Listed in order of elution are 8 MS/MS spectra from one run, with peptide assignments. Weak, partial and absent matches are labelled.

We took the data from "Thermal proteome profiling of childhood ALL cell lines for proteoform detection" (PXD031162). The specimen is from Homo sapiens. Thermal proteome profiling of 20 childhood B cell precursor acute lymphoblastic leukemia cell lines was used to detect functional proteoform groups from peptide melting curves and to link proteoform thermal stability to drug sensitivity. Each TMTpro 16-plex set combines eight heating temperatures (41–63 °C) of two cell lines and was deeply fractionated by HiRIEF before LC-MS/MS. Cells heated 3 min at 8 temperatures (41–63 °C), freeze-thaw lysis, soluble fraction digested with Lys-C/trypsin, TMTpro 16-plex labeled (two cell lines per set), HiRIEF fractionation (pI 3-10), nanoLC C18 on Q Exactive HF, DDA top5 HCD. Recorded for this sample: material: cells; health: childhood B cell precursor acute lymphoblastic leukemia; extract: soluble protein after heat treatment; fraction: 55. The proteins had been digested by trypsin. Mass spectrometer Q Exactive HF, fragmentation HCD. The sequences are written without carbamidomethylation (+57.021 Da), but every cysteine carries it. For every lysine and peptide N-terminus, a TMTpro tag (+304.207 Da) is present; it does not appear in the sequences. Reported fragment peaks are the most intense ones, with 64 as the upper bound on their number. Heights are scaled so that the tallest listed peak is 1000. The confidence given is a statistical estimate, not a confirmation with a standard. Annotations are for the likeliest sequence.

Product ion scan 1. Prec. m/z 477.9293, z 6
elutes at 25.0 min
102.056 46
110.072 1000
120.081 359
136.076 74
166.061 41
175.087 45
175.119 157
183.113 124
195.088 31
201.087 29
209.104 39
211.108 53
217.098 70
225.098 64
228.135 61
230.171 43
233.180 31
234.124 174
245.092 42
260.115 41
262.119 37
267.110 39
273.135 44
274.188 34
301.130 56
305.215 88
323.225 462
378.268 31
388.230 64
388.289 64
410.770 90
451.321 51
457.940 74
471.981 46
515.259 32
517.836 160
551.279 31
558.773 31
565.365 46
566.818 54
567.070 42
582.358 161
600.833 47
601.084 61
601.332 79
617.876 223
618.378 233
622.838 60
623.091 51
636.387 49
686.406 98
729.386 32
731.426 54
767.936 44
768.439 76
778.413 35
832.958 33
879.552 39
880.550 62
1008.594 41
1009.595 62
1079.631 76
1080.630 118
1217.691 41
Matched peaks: y1 175.119, y2 274.188, y3 388.230, y4²⁺ 410.770, y6²⁺ 517.836, y7²⁺ 582.358, y8²⁺ 617.876, y9²⁺ 686.406, y9³⁺ 457.940, y10²⁺ 767.936, int. HG 195.088, int. AE 201.087, int. HA 209.104, int. SH 225.098, int. NF-CO 234.124, int. NF 262.119, int. HE 267.110, int. YH-CO 273.135, int. YH 301.130, Imm-E 102.056, Imm-H 110.072, Imm-F 120.081, Imm-Y 136.076, tag ion 305.215, y8²⁺ 13C 618.378, y10²⁺ 13C 768.439
Ranking:
* LNFSHGTHEYHAETIKNVR as its M+1 isotope - confident, 98%
Source protein: Pyruvate kinase PKM (PKM, P14618)

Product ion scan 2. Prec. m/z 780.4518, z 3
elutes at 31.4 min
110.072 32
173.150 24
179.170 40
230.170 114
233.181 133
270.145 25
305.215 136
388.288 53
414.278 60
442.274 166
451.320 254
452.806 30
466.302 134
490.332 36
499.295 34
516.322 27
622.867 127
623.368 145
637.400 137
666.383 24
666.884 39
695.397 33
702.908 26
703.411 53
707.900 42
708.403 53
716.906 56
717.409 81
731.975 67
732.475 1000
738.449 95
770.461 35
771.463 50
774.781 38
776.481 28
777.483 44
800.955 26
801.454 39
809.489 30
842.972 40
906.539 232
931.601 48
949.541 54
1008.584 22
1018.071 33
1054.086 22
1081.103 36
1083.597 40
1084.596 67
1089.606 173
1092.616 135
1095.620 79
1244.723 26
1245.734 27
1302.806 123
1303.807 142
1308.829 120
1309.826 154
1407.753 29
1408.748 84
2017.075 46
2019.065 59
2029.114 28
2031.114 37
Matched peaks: y1 451.320, y2 637.400, y3 738.449, y4 809.489, y5 906.539, y10 1407.753, b1 442.274, b2 499.295, b3 931.601, b3²⁺ 466.302, b6 1244.723, b6²⁺ 622.867, b7²⁺ 666.383, b8²⁺ 716.906, b10²⁺ 800.955, b8-H2O²⁺ 707.900, a1 414.278, int. TPA 270.145, Imm-H 110.072, tag ion 305.215, b6²⁺ 13C 623.368, b7²⁺ 13C 666.884, b8-H2O²⁺ 13C 708.403, b8²⁺ 13C 717.409, b10²⁺ 13C 801.454, b6 13C 1245.734, y10 13C 1408.748
Ranking:
* HGKPTDSTPATWK as its M+1 isotope - confident, 99%
Source protein: H/ACA ribonucleoprotein complex subunit DKC1 (DKC1, O60832)

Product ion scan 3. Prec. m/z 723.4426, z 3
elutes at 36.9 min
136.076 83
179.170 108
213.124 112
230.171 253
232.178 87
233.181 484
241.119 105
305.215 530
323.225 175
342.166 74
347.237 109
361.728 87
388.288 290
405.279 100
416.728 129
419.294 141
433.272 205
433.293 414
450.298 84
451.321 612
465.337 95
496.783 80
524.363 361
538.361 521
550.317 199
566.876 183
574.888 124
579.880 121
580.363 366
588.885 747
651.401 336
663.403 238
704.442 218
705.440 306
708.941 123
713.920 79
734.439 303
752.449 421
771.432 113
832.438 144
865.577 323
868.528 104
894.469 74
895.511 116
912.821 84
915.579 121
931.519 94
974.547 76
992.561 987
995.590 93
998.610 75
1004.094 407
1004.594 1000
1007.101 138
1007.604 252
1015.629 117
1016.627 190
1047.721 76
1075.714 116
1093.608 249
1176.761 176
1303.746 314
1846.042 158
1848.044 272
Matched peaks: y1 451.321, y2 580.363, y3 651.401, y4 752.449, y5 895.511, y6 992.561, y6²⁺ 496.783, y7 1093.608, y9 1303.746, y10²⁺ 868.528, b1 433.272, b2 865.577, b2²⁺ 433.293, b4 1075.714, b4²⁺ 538.361, b5 1176.761, b5²⁺ 588.885, b7²⁺ 708.941, y4-H2O 734.439, y6-H2O 974.547, b5-H2O²⁺ 579.880, a1 405.279, a4 1047.721, int. PE(+14.02)-CO 213.124, int. PE(+14.02) 241.119, int. TPE(+14.02) 342.166, tag ion 305.215
Ranking:
* QKPITPE(+14.02)TAEK - fairly confident, 90%
Source protein: Cell division control protein 42 homolog (CDC42, P60953)

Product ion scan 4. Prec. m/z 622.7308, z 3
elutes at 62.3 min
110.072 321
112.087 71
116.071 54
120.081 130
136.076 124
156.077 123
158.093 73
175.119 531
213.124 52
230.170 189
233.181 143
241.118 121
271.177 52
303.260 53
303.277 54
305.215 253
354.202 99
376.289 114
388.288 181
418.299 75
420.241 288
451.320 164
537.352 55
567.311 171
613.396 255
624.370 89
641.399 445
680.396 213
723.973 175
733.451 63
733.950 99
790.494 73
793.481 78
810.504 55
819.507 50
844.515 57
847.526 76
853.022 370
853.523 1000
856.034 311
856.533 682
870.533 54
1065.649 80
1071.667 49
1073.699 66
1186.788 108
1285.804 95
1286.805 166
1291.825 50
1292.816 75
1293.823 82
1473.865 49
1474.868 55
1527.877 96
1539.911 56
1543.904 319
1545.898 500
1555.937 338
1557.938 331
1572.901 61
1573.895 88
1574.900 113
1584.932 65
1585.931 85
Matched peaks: y1 175.119, y5 641.399, y6 1073.699, y6²⁺ 537.352, y7 1186.788, y9²⁺ 723.973, b1 420.241, b2 567.311, b3 680.396, b4 793.481, b5²⁺ 613.396, b7²⁺ 733.451, y1-NH3 158.093, y2-NH3 271.177, y5-NH3 624.370, int. PE(+14.02)L 354.202, Imm-R-NH3 112.087, Imm-F 120.081, tag ion 305.215, b7²⁺ 13C 733.950
Ranking:
* DFLLKPE(+14.02)LLR - fairly confident, 90%

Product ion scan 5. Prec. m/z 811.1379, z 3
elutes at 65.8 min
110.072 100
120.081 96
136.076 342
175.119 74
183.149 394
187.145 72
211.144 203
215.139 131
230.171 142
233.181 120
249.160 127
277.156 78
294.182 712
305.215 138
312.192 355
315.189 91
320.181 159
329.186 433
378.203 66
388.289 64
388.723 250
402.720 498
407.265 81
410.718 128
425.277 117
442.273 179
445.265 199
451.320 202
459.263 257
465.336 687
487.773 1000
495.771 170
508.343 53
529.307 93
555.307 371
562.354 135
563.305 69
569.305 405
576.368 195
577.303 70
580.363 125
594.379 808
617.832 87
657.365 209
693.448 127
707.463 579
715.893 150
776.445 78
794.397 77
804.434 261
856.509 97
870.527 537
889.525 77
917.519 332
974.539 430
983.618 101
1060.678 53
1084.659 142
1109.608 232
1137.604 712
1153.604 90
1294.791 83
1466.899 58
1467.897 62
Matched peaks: y1 451.320, y2 594.379, y3 707.463, y4 870.527, y5 983.618, y6 1084.659, y8 1294.791, b1 442.273, b2 529.307, b3 657.365, b3²⁺ 329.186, b4 804.434, b4²⁺ 402.720, b5 917.519, b5²⁺ 459.263, b6 974.539, b6²⁺ 487.773, b7 1137.604, b7²⁺ 569.305, b8²⁺ 617.832, y2-H2O 576.368, b3-H2O²⁺ 320.181, b10-H2O²⁺ 715.893, a5 889.525, a7 1109.608, int. PI-CO 183.149, int. IT-CO 187.145, int. PI 211.144, int. IT 215.139, int. LY-CO 249.160, int. LY 277.156, int. PIT-H2O 294.182, int. PIT 312.192, int. TLY 378.203, int. PITL 425.277, Imm-H 110.072, Imm-F 120.081, Imm-Y 136.076, tag ion 305.215
Ranking:
* HSQFIGYPITLYLE(+14.02)K - tentative, 60%
* HSQFLGYPITLYLE(+14.02)K - doubtful, 25%
The sequence fits with Ile and with Leu.

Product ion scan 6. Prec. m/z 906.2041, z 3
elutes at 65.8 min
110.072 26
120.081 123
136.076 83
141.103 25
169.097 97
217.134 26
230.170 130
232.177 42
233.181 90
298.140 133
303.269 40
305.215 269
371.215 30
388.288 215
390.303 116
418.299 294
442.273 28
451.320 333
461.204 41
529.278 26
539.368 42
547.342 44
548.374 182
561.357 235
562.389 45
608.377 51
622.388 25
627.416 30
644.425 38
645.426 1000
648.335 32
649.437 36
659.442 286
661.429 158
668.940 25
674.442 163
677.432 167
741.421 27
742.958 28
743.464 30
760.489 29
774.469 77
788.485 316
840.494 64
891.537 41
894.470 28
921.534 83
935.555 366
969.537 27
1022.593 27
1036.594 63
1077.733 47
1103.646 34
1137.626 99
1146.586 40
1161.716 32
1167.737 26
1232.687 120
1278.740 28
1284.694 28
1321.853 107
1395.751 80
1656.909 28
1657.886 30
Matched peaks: y1 451.320, y2 548.374, y3 645.426, y4 1077.733, y4²⁺ 539.368, y6 1321.853, y6²⁺ 661.429, y7²⁺ 742.958, b1 418.299, b2 561.357, b3 674.442, b4 788.485, b5 935.555, b7 1103.646, b8 1232.687, b9 1395.751, b12²⁺ 1036.594, y3-H2O 627.416, a1 390.303, a4 760.489, int. PA-CO 141.103, int. PA 169.097, int. PAE 298.140, int. PAEY 461.204, int. PFK 677.432, int. YPFK 840.494, Imm-F 120.081, Imm-Y 136.076, tag ion 305.215, y7²⁺ 13C 743.464
Ranking:
* IE(+14.02)INFPAEYPFKPPK - fairly confident, 90%
Source protein: Ubiquitin-conjugating enzyme E2 L3 (UBE2L3, P68036)

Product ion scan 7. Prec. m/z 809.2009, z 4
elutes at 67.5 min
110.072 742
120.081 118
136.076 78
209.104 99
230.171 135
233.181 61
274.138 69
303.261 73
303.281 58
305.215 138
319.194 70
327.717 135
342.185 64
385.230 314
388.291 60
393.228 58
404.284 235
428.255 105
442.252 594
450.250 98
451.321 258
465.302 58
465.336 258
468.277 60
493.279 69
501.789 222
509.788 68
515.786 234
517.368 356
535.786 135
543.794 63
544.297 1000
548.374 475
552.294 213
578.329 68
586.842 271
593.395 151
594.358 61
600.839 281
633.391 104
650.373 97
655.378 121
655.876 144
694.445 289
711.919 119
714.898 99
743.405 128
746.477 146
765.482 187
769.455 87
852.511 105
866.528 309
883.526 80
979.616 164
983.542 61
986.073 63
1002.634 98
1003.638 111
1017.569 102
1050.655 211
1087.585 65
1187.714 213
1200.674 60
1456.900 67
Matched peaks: -
Ranking: no peptide assigned

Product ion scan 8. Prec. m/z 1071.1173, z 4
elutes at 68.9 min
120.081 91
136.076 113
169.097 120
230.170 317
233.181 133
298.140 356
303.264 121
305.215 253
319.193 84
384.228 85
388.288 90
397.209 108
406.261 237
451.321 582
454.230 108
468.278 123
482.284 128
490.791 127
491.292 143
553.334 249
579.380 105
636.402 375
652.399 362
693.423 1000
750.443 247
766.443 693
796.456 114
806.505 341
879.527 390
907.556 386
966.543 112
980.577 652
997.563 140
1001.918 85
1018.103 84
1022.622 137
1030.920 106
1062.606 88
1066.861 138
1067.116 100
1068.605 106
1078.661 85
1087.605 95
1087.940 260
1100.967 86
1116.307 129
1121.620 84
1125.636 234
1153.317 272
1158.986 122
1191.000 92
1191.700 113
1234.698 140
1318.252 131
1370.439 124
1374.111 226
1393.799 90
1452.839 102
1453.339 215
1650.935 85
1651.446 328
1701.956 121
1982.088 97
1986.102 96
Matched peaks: y1 451.321, y2 579.380, y3 636.402, y4 693.423, y5 806.505, y6 907.556, y9 1191.700, b1 406.261, b2 553.334, b3 652.399, b4 766.443, b5 879.527, b6 980.577, int. PA 169.097, int. PAE 298.140, int. VNGL 384.228, int. PAEV 397.209, int. PAEVG 454.230, Imm-F 120.081, Imm-Y 136.076, tag ion 305.215
Ranking:
* TFVNITPAEVGVLVGKDRSSFYVNGLTLGGQK as its M+2 isotope - leaning, 80%
* TFVNITPAEVGVLVGKDRSSFYVN(+0.98)GLTLGGQK as its M+1 isotope - doubtful, 10%
The 1 Da shift has two readings: isotope or deamidation.
Source protein: Profilin-1 (PFN1, P07737)